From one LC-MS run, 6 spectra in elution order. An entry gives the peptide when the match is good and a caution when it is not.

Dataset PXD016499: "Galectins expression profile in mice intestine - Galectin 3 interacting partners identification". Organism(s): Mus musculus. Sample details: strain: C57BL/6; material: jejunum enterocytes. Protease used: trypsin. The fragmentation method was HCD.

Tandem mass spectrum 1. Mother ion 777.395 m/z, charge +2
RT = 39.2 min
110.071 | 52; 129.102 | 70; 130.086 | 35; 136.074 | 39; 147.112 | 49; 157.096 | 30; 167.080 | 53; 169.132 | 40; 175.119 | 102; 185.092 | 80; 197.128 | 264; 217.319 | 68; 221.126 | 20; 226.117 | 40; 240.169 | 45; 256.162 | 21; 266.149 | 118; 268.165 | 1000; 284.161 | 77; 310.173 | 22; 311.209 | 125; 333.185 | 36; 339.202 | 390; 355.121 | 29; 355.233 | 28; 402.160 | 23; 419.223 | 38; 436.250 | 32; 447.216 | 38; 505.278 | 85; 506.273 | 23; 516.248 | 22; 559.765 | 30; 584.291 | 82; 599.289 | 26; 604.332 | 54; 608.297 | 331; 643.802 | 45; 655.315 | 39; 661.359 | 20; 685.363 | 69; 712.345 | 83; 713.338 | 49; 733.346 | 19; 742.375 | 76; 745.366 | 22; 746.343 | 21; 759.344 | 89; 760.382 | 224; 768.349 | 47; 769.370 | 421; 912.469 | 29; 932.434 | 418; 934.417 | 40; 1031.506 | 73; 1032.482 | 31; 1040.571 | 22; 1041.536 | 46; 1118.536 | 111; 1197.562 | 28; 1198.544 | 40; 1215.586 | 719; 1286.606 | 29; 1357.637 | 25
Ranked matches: {"[Delta:H(2)C(2)]-LGAAPSVYGGAGGHGTR": "probable, 90%"}
Peak assignments: 110.071 = immonium H, 136.074 = immonium Y, 157.096 = int PS-28, 167.080 = int PS-18, 169.132 = a2, 175.119 = y1, 185.092 = int PS, 197.128 = b2, 240.169 = a3, 266.149 = int PSV-18, 268.165 = b3, 284.161 = int PSV, 311.209 = a4, 333.185 = y3, 339.202 = b4, 436.250 = b5, 505.278 = b6-18, 516.248 = y11(2+), 559.765 = y12(2+), 584.291 = y6, 599.289 = y13-18(2+), 608.297 = y13(2+), 655.315 = y7, 712.345 = y8, 769.370 = y9, 932.434 = y10, 1031.506 = y11, 1118.536 = y12, 1197.562 = y13-18, 1198.544 = y13-17, 1215.586 = y13, 1286.606 = y14, 1357.637 = y15

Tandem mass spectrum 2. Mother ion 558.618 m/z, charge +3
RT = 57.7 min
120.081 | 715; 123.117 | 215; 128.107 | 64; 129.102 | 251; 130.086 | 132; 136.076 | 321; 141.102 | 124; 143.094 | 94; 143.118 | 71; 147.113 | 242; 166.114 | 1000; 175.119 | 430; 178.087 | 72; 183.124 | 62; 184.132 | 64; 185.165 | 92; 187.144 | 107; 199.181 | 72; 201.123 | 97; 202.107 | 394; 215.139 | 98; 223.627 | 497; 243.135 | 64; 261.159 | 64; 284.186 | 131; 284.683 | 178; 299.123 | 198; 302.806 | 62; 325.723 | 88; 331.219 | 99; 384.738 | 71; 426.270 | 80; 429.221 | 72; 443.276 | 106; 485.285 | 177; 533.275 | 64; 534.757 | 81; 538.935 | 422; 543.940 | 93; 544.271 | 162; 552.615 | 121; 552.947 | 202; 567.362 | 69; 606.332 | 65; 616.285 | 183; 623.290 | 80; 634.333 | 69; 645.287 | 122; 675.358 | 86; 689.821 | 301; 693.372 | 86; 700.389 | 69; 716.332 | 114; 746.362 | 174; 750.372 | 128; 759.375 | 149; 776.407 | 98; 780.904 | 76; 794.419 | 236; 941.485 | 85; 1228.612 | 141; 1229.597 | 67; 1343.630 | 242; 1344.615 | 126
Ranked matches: {"[Delta:H(2)C(2)]-RLFYSTFATDDRR": "probable, 85%"}
Peak assignments: 120.081 = immonium F, 136.076 = immonium Y, 166.114 = y2(2+), 175.119 = y1, 183.124 = b1, 223.627 = y3(2+), 261.159 = int LF, 331.219 = y2, 429.221 = y3-17, 443.276 = b3, 534.757 = y9(2+), 552.615 = prec-18(3+), 552.947 = prec-17(3+), 616.285 = y10(2+), 645.287 = y5-17, 675.358 = b5-18, 689.821 = y11(2+), 693.372 = b5, 716.332 = y6-17, 746.362 = y12(2+), 750.372 = b12(2+), 776.407 = b6-18, 794.419 = b6, 941.485 = b7, 1228.612 = b10, 1343.630 = b11

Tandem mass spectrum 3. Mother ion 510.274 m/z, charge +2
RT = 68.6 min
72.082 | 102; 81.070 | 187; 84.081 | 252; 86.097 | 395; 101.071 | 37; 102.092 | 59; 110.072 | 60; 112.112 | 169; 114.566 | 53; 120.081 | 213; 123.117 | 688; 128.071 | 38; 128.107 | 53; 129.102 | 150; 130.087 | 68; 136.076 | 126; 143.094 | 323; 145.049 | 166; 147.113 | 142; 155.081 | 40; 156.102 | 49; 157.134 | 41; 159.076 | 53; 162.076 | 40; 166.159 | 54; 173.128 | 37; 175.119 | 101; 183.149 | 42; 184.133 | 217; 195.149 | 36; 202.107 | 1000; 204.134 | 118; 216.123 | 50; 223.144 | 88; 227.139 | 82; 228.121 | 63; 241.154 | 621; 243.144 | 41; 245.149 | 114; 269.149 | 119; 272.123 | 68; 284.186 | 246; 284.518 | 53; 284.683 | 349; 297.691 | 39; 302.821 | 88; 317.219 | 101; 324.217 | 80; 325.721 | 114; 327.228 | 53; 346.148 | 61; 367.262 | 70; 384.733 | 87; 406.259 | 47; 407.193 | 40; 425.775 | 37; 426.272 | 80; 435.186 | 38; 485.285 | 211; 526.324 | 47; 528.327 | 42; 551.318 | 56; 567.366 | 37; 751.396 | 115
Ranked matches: {"[Delta:H(2)C(2)]-EIAEAYLGK": "possible, 60%"}
Peak assignments: 84.081 = immonium K-17, 86.097 = immonium L/I, 128.071 = a1, 129.102 = y1-18, 130.087 = y1-17, 136.076 = immonium Y, 147.113 = y1, 204.134 = y2, 241.154 = a2, 269.149 = b2, 272.123 = int AEA, 317.219 = y3, 435.186 = int AEAY, 551.318 = y5, 751.396 = y7

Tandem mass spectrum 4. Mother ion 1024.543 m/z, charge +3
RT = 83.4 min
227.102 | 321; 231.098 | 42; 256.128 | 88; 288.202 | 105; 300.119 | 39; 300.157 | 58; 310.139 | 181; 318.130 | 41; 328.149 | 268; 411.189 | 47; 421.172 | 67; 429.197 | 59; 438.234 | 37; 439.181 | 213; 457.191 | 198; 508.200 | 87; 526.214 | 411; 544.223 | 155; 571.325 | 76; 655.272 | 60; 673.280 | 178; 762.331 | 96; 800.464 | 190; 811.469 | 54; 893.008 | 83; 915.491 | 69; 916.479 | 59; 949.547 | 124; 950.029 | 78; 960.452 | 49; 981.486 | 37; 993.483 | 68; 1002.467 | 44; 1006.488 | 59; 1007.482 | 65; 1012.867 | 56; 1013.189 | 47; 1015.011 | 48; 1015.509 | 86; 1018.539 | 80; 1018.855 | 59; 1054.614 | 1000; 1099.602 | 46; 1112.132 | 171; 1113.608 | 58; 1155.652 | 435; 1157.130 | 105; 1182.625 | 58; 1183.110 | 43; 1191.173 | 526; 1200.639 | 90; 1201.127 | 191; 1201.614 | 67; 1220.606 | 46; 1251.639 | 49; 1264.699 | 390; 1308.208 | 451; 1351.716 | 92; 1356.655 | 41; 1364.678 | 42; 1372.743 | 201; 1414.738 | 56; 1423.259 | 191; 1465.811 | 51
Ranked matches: {"[Delta:H(2)C(2)]-EATESFASDPILYRPVAVALDTKGPEIR": "probable, 90%"}
Peak assignments: 227.102 = b2, 231.098 = int TE, 288.202 = y2, 300.119 = int SDP, 300.157 = a3, 310.139 = b3-18, 318.130 = int TES, 328.149 = b3, 421.172 = int FASD, 429.197 = a4, 439.181 = b4-18, 457.191 = b4, 526.214 = b5-18, 544.223 = b5, 571.325 = y5, 673.280 = b6-18, 762.331 = b7, 800.464 = y7, 811.469 = y15(2+), 893.008 = y16(2+), 915.491 = y8, 949.547 = y17(2+), 1018.539 = prec-18(3+), 1018.855 = prec-17(3+), 1054.614 = y19(2+), 1099.602 = y10, 1112.132 = y20(2+), 1155.652 = y21(2+), 1191.173 = y22(2+), 1264.699 = y23(2+), 1308.208 = y24(2+), 1372.743 = y25(2+), 1414.738 = y26-17(2+), 1423.259 = y26(2+), 1465.811 = y14

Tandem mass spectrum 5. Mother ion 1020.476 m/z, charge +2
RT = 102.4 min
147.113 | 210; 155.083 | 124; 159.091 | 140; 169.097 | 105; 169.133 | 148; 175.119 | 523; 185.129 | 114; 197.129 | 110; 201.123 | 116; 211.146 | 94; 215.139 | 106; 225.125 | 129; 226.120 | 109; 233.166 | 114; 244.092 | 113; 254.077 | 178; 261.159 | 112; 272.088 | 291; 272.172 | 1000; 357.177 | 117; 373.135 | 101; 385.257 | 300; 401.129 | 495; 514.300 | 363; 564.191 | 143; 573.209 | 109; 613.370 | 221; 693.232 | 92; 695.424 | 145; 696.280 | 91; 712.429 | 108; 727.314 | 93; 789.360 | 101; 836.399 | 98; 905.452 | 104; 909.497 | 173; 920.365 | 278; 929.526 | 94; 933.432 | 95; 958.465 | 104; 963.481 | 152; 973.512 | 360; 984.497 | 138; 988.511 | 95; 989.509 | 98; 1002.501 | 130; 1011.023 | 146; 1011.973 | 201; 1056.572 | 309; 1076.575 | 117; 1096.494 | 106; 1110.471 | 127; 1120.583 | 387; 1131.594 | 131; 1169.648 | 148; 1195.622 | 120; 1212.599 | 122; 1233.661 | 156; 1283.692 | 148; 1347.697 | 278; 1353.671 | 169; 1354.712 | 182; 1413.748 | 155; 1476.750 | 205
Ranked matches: {"[Acetyl]-NDEYENLFNM[Oxidation]VVEIPR": "probable, 85%"}
Elemental formula: C89H134N22O31S
Peak assignments: 175.119 = y1, 211.146 = int IP, 233.166 = int LF-28, 244.092 = a2, 254.077 = b2-18, 261.159 = int LF, 272.088 = b2, 272.172 = y2, 357.177 = int ENL, 373.135 = a3, 385.257 = y3, 401.129 = b3, 514.300 = y4, 564.191 = b4, 613.370 = y5, 693.232 = b5, 712.429 = y6, 920.365 = b7, 933.432 = y15-18(2+), 973.512 = y8, 1011.973 = prec-17(2+), 1120.583 = y9, 1233.661 = y10, 1347.697 = y11, 1476.750 = y12

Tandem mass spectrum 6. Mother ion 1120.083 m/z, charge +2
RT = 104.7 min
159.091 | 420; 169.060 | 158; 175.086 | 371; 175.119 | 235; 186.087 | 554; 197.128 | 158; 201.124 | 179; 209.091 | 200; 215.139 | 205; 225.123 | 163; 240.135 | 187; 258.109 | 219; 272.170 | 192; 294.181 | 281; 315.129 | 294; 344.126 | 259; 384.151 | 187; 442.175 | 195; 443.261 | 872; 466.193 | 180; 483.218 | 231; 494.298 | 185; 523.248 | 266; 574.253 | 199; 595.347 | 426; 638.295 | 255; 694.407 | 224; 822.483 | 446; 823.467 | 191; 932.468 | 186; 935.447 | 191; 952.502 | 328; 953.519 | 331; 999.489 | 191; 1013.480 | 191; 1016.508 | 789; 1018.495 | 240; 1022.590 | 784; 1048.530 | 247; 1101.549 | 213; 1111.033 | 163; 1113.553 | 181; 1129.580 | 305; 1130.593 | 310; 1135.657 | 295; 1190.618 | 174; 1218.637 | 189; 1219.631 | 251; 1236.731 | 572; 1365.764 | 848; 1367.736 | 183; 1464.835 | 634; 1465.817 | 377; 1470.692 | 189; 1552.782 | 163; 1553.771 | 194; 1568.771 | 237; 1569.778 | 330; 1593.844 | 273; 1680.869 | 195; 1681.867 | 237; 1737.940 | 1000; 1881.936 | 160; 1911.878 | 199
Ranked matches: {"GQESVGSEVETLSIQVTSLFK at M+1": "confident, 99%"}
Elemental formula: C97H160N24O36
Peak assignments: 169.060 = b2-17, 186.087 = b2, 197.128 = int TL-18, 201.124 = int LS, 215.139 = int TL, 258.109 = int QE, 294.181 = y2, 315.129 = b3, 384.151 = b4-18, 483.218 = b5-18, 494.298 = y4, 595.347 = y5, 694.407 = y6, 822.483 = y7, 953.519 = y18-18(2+), 1022.590 = y9, 1135.657 = y10, 1236.731 = y11, 1365.764 = y12, 1464.835 = y13, 1593.844 = y14, 1737.940 = y16